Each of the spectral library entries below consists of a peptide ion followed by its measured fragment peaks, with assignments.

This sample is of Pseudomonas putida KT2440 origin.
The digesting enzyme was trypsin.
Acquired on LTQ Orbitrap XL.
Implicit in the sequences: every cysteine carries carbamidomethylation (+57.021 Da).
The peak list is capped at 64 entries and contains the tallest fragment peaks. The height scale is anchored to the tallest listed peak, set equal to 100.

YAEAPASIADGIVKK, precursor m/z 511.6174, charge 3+
> 110.07   6.2%
> 120.08   8.0%
> 129.10   36.0% <y1-H2O>
> 130.09   2.2% <y1-NH3>
> 136.08   100.0% <imm. Y>
> 141.10   5.9% <int AP-CO>
> 147.11   9.3% <y1>
> 169.10   8.2% <int AP>
> 172.07   4.8%
> 173.09   2.2% <int AE-CO>
> 175.12   9.8%
> 201.09   15.0% <int AE>
> 207.11   52.3% <a2>
> 235.11   20.5% <b2>
> 275.21   2.7% <y2>
> 544.38   8.5% <y5>
> 549.83   53.2% <y11++>
> 585.35   8.4% <y12++>
> 640.86   4.6% <y13-H2O++>
> 649.38   4.9%
> 659.41   10.0% <y6>
> 730.45   29.6% <y7>
> 778.42   11.3%
> 843.54   2.4% <y8>
> 930.56   8.7% <y9>
> 1098.66   4.8% <y11>
Conf.: 0.99

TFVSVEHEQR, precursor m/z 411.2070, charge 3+
> 86.10   100.0%
> 101.07   9.7% <imm. Q>
> 110.07   81.3% <imm. H>
> 120.08   47.4% <imm. F>
> 129.10   87.2%
> 136.08   49.9%
> 143.12   10.9%
> 147.11   14.6%
> 159.11   23.3% <int VS-CO>
> 173.13   33.0%
> 175.12   21.0% <y1>
> 187.11   4.2% <int VS>
> 200.14   9.5%
> 221.13   98.4% <a2>
> 249.12   9.4% <b2>
> 264.67   8.4%
> 303.18   4.2% <y2>
> 318.68   4.5%
> 399.19   9.2% <y6++>
> 401.73   4.4%
> 416.25   14.7%
> 442.71   42.1% <y7++>
> 448.24   10.6%
> 457.25   4.8%
> 492.25   17.3% <y8++>
> 499.30   17.0%
> 566.78   10.9%
> 569.28   10.2% <y4>
> 620.28   25.8%
> 698.32   18.6% <y5>
> 884.42   8.3% <y7>
Conf.: 0.99